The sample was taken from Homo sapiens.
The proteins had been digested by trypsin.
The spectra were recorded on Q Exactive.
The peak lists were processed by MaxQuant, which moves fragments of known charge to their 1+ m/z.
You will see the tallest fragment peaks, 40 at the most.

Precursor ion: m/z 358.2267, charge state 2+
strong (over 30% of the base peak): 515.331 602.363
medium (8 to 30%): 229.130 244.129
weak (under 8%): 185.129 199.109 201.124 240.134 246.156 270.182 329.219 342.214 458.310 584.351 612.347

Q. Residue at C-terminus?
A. Arginine (R).

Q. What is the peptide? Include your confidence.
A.
* ISGVIAR (prob. 99%)

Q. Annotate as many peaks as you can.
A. 602.363 y6 | 515.331 y5 | 244.129 SGV internal | 229.130 y2-NH3 | 342.214 y3-NH3 | 584.351 y6-H2O | 246.156 y2 | 458.310 y4 | 240.134 b3-H2O | 270.182 GVI internal | 201.124 b2 | 185.129 IA internal